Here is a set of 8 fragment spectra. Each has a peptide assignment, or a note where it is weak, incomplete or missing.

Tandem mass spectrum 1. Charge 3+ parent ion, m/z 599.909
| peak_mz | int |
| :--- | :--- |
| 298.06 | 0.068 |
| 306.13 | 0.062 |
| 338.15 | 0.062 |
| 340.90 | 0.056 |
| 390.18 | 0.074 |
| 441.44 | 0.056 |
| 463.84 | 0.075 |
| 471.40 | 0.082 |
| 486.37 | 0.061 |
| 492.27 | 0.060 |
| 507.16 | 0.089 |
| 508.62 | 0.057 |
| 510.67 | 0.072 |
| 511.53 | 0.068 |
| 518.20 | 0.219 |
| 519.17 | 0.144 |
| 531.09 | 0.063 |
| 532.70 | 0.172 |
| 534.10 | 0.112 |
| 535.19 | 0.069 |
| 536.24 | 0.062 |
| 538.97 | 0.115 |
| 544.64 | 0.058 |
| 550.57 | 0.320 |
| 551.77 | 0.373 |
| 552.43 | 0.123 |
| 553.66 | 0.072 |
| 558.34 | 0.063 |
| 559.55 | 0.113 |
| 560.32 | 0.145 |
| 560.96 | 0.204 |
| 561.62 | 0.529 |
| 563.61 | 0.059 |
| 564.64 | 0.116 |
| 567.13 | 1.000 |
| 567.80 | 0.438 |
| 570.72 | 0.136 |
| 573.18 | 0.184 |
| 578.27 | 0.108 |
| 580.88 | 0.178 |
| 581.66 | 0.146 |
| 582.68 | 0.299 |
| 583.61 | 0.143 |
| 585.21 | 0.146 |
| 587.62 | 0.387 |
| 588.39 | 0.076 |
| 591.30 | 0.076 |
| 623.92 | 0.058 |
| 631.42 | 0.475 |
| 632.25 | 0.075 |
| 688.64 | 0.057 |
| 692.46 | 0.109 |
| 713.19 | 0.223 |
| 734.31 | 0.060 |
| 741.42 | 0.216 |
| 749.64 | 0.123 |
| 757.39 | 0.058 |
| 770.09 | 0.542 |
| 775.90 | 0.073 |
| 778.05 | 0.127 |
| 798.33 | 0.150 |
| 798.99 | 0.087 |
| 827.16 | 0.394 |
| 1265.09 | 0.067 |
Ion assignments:
390.18  y8 2+
587.62  y13 2+
631.42  y14 2+ +S
713.19  y15 2+ +Y
741.42  y16 2+ +G
770.09  y17 2+ +G
798.33  y18 2+ +G
532.70  y18 3+
827.16  y19 2+ +G
551.77  y19 3+
591.30  b14 2+
538.97  y13-H3PO4 2+
692.46  y16-H3PO4 2+
749.64  y18-H3PO4 2+
778.05  y19-H3PO4 2+
298.06  b5-H2O
518.20  b7-H2O
559.55  y12 2+ or y6
570.72  b15-H3PO4 2+ or y20 3+
567.13  prec-H3PO4 3+
Sequences that fit:
- SGGGGGYSGGGGS(+79.97)YGGGGGRR selected as M+1, 0.90
- SGGGGGYS(+79.97)GGGGSYGGGGGRR selected as M+1, 0.05
The fragments leave the site open.
Order not fixed by the main ion series: S1-G2, G9-S13, G15-R21

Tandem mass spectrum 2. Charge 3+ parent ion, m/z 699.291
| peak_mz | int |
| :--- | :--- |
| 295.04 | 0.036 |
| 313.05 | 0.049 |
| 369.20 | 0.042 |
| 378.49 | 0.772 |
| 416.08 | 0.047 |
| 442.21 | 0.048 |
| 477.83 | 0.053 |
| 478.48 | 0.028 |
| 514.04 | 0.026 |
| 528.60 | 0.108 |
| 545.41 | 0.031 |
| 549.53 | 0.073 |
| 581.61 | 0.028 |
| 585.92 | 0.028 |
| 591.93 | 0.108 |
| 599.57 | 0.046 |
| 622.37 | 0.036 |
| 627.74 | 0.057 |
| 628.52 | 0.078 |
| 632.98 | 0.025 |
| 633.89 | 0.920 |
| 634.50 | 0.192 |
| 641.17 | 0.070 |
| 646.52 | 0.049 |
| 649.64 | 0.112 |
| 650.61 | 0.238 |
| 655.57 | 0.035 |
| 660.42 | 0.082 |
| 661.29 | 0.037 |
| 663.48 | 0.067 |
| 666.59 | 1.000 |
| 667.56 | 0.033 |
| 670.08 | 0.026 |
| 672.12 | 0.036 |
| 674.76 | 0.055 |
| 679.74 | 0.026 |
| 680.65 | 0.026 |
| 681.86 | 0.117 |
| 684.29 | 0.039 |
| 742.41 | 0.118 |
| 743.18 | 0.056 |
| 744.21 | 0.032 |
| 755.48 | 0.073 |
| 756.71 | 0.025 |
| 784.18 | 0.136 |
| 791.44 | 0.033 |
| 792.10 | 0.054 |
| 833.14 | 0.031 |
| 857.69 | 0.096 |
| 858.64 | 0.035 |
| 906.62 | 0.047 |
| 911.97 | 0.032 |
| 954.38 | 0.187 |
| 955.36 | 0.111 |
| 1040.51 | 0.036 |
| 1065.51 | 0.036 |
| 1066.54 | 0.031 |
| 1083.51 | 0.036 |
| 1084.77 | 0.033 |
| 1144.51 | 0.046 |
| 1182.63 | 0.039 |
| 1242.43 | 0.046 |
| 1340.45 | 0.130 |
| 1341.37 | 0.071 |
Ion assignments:
755.48  y6
378.49  y6 2+
585.92  y10 2+
650.61  y11 2+ +E
791.44  y13 2+ +S(+79.97)D
1340.45  b11
742.41  y13-H3PO4 2+
906.62  y15-H3PO4 2+
416.08  b4-H3PO4
1242.43  b11-H3PO4
911.97  b16-H3PO4 2+
528.60  y9 2+ or b9-H3PO4 2+
784.18  b13 2+ or b14-H3PO4 2+
666.59  prec-H3PO4 3+
1341.37  b11 isotope
Sequences that fit:
- GKFT(+79.97)S(+79.97)DEDNADPEVVRR selected as M+1, 0.99
Order not fixed by the main ion series: G1-T4, S5-D6, D8-D11, P12-R17

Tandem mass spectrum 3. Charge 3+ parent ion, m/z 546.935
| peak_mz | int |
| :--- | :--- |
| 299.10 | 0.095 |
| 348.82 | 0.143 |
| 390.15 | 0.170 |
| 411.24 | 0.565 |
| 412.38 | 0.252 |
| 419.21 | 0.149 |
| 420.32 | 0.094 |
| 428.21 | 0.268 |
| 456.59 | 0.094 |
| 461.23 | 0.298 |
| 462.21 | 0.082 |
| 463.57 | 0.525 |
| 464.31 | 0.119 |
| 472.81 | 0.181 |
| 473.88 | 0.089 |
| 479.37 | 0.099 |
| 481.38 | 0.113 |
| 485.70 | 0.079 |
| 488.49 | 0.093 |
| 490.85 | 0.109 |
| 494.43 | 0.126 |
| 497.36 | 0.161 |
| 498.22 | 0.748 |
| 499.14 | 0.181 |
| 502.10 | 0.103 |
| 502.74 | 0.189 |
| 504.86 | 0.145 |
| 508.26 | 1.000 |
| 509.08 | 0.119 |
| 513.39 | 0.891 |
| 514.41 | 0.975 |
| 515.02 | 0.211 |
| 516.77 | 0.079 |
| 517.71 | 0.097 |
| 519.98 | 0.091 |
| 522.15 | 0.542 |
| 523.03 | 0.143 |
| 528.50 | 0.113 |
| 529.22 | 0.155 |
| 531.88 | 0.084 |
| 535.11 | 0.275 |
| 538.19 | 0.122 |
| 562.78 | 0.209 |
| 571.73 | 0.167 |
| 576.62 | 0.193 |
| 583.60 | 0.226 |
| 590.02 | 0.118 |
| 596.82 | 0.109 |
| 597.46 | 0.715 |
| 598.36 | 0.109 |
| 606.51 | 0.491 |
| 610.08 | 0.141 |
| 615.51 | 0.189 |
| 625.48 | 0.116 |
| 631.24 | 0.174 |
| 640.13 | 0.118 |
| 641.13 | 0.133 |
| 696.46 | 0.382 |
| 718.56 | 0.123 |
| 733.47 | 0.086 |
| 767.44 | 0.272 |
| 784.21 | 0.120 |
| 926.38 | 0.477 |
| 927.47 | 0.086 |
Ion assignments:
583.60  y10 2+
640.13  y11 2+ +I
631.24  b7
513.39  b11 2+
514.41  prec-H3PO4 3+
Sequences that fit:
- SSNAISASPPLT(+79.97)ERK selected as M+1, 0.10
- SSNAISAS(+79.97)PPLTERK selected as M+1, 0.05
- S(+79.97)SNAISASPPLTERK selected as M+1, 0.05
- SS(+79.97)NAISASPPLTERK selected as M+1, 0.05
The fragments leave the site open.

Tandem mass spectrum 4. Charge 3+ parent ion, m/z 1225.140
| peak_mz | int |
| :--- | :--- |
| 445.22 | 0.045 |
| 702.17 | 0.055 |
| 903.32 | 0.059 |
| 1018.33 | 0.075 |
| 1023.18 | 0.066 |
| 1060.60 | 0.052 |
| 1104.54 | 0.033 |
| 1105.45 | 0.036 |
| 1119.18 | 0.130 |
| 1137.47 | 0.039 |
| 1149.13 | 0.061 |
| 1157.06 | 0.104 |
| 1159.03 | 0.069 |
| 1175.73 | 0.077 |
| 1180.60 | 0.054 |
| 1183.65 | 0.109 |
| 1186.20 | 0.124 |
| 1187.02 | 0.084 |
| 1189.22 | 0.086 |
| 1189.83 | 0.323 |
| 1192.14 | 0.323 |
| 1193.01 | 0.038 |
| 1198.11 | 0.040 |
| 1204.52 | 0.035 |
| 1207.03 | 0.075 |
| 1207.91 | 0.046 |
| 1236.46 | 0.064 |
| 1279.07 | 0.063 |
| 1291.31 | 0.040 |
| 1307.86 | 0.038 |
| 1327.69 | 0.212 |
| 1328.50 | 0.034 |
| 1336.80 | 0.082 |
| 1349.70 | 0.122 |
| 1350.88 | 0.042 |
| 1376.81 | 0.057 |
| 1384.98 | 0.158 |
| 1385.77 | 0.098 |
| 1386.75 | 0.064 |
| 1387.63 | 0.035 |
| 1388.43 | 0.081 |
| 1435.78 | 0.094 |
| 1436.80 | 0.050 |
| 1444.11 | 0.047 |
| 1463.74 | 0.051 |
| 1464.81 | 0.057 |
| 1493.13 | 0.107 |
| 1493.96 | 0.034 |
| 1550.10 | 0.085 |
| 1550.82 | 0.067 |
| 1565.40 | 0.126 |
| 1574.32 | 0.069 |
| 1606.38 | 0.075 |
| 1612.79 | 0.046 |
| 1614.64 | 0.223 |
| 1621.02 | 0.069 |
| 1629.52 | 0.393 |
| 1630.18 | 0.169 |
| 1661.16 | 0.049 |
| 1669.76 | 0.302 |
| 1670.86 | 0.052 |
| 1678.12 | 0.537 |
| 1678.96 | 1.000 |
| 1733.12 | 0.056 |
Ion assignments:
445.22  y4
1463.74  y25 2+
1137.47  b9
1236.46  b10 +V
1349.70  b11 +I
1464.81  b12 +D
1119.18  b18 2+
1327.69  b22 2+
1384.98  b23 2+ +D
1435.78  b24 2+ +T
1493.13  b25 2+ +N(+0.98)
1550.10  b26 2+ +N
1678.96  b28 2+ +EQ
1189.83  b30 3+ +PN
1204.52  y11-NH3
1444.11  b25-H3PO4 2+
1565.40  b27-H3PO4 2+
1629.52  b28-H3PO4 2+
1669.76  b28-H2O 2+
1678.12  b29-H3PO4 2+
1614.64  b27 2+ or b13-NH3
1192.14  prec-H3PO4 3+
1350.88  b11 isotope
Sequences that fit:
- AHPYYDFENVIDS(+79.97)DDEMDKSAMDTN(+0.98)NEQPNS selected as M+1, 0.25
- AHPYYDFEN(+0.98)VIDS(+79.97)DDEMDKSAMDTNNEQPNS selected as M+1, 0.25
- AHPYYDFENVIDS(+79.97)DDEMDKSAMDTNNEQPNS selected as M+2, 0.20
- AHPYYDFENVIDSDDEMDKS(+79.97)AMDTNNEQPNS selected as M+2, 0.15

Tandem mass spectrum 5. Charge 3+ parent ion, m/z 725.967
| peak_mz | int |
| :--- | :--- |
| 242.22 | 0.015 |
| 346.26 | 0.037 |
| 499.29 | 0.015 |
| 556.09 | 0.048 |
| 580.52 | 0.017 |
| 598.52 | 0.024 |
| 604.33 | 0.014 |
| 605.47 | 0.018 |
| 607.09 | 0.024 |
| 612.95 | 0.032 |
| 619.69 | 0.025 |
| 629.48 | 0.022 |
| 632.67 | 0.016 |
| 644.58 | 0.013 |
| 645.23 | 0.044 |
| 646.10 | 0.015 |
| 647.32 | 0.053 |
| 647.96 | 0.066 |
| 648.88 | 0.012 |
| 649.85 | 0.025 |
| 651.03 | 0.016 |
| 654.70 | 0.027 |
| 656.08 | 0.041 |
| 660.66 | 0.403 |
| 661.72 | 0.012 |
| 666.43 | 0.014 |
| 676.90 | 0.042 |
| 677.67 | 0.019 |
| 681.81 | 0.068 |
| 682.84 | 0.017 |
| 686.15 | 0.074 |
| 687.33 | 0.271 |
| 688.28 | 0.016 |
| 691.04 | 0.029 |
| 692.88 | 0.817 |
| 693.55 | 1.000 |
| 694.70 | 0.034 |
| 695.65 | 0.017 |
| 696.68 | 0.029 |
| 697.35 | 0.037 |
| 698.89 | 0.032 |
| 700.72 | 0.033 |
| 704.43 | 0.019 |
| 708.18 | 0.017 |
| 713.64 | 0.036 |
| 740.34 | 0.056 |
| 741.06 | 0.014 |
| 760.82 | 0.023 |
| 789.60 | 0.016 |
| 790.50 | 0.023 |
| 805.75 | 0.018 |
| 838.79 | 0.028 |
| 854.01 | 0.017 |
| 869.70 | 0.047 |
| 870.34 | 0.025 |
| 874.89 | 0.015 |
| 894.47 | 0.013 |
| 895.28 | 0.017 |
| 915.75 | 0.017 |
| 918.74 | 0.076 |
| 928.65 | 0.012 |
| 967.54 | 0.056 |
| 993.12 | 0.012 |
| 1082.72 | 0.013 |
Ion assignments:
346.26  y3 +NGR
760.82  y13 2+
838.79  y15 2+ +VG
598.52  b5
740.34  y14-H3PO4 2+
556.09  b10-H3PO4 2+
696.68  b13-H3PO4 2+
692.88  prec-H3PO4 3+
Sequences that fit:
- LQKEVGS(+79.97)DRDGGS(+79.97)PQDNGR selected as M+1, 0.99
Order not fixed by the main ion series: L1-E4, S7-D16, N17-R19

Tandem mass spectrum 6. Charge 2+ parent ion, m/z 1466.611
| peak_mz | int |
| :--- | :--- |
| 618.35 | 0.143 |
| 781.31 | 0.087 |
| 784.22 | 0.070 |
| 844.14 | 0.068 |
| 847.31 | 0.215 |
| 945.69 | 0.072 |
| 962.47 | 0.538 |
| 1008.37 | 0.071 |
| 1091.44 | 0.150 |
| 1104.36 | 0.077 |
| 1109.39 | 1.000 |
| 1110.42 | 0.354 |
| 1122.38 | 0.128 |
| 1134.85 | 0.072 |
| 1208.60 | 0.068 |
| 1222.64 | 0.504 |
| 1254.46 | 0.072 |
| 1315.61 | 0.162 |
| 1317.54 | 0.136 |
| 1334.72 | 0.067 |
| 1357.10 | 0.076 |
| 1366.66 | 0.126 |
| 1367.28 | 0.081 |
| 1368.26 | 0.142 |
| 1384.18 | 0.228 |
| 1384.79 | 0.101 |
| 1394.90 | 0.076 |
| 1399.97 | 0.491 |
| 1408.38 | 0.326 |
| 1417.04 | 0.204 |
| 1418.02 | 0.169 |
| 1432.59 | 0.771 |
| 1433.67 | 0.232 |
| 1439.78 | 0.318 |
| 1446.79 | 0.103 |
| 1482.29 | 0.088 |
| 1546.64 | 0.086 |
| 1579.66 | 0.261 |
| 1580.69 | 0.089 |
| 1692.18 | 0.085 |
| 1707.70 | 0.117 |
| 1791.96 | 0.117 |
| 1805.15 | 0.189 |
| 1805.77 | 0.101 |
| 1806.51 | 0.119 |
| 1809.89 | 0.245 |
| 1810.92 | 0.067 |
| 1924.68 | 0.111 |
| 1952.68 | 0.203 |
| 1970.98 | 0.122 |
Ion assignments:
618.35  y5
847.31  y7 +TQ
962.47  y8 +D
1109.39  y9 +F
1222.64  y10 +I
1432.59  y12 +PL
1809.89  y15 +DDF
1134.85  y19 2+
1208.60  y20 2+ +F
1122.38  b9
781.31  b7-H3PO4
1104.36  b9-H2O
1254.46  b11-H3PO4
1805.77  b15-NH3
1952.68  b16-NH3
1091.44  y18 2+ or y9-H2O
1579.66  y13 or b13-NH3
1417.04  prec-H3PO4 2+
1110.42  y9 isotope
1433.67  y12 isotope
1810.92  y15 isotope
Sequences that fit:
- QGYS(+79.97)FSEQDDDFPLIFDTQENEKV selected as M+1, 0.80
- QGYSFS(+79.97)EQDDDFPLIFDTQENEKV selected as M+1, 0.15
The fragments leave the site open.

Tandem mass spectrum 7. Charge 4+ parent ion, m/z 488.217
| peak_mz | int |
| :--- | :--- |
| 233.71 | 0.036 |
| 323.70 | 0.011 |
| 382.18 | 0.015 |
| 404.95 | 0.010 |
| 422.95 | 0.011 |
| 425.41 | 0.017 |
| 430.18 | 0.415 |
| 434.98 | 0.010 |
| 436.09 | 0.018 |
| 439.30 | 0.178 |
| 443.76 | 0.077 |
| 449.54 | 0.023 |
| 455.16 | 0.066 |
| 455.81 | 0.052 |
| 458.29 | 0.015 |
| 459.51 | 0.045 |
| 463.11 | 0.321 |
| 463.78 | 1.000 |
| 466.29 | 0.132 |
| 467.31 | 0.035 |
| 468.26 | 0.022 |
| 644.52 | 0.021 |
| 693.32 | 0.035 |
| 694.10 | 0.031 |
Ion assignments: no ion series assigned
Sequences that fit: unidentified

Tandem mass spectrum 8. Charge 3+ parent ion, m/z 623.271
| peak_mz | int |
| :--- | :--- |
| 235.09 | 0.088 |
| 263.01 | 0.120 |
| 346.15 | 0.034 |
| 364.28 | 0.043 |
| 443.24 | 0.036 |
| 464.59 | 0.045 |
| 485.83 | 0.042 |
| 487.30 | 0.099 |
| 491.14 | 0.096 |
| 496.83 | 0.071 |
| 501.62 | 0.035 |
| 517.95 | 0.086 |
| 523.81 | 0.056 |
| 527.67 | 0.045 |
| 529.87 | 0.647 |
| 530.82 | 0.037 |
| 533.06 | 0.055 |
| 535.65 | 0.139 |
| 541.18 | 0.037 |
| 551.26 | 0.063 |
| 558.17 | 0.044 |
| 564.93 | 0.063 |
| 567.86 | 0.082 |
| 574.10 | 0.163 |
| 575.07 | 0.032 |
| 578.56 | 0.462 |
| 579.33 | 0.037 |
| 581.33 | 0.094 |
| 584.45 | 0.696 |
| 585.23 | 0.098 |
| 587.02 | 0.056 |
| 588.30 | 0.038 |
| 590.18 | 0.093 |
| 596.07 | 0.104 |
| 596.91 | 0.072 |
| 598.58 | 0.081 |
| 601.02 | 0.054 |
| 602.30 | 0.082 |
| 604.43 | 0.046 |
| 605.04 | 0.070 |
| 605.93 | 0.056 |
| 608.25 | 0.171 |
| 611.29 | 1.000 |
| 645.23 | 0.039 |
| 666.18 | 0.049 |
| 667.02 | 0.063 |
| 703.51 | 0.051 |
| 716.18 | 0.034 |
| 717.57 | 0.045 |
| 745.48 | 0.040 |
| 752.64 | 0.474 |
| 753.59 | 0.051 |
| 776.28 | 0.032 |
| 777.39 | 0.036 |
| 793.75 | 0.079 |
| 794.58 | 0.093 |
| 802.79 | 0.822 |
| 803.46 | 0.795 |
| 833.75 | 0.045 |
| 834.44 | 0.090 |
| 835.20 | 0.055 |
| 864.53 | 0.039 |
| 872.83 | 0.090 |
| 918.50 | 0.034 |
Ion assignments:
487.30  y9 2+
752.64  y15 2+
802.79  y16 2+ +T
535.65  y16 3+
263.01  b2 +DF
364.28  b3 +T
491.14  b10 2+
567.86  y12-H3PO4 2+
703.51  y15-H3PO4 2+
346.15  b3-H2O
776.28  b16-H3PO4 2+
235.09  a2
581.33  y11 2+ or y6-NH3
Sequences that fit:
- DFTGDVATSSC(+57.02)KS(+79.97)VGGAK selected as M+1, 0.45
- DFTGDVATSS(+79.97)C(+57.02)KSVGGAK selected as M+1, 0.05
The fragments leave the site open.

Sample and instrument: Sample species: Arabidopsis thaliana. Cleavage enzyme: trypsin. The instrument in this experiment was LTQ Orbitrap. Low-resolution MS/MS; allow 0.5 m/z on fragment masses.